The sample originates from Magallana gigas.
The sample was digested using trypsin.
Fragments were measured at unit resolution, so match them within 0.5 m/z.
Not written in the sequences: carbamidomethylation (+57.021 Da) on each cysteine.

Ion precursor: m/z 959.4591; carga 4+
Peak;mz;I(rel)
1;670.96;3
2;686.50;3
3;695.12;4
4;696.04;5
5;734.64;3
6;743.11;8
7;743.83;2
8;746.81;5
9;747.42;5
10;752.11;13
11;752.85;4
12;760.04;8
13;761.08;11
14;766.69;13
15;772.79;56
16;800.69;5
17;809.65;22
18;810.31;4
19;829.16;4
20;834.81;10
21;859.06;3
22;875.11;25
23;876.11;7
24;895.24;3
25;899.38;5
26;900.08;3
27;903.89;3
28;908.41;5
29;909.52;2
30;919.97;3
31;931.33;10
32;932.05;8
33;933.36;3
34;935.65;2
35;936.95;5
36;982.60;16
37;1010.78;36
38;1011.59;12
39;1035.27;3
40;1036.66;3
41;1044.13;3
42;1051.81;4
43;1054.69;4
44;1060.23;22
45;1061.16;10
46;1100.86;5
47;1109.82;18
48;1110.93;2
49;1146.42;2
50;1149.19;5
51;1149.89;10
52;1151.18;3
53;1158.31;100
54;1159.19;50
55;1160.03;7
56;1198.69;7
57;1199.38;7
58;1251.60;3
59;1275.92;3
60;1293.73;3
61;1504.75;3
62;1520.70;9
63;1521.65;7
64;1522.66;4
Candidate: LQDYGFHSPTTSWPVVGTLMVEPTESEDKAELDR
Chance of being right: 0.90
Chemical formula: C169H256N42O58S
Calculated mass: 3833.8094 Da
Mass error: -0.6 ppm
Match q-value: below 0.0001
Precursor neutral mass: 3833.807 Da
Residues the ladder does not order: L1-T10, T11-S12, P14-V15, T18-L19, M20-R34
Peaks accounted for: 875.11 (y15^2) | 1010.78 (y18^2) | 1060.23 (y19^2) | 1158.31 (y21^2) | 772.79 (y21^3) | 834.81 (y22^3) | 1146.42 (b10) | 1520.70 (b13) | 761.08 (b13^2) | 936.95 (b17^2) | 1044.13 (b19^2) | 809.65 (b14^2 or y14^2) | 1109.82 (y20^2 or b20^2) | 1521.65 (b13+i)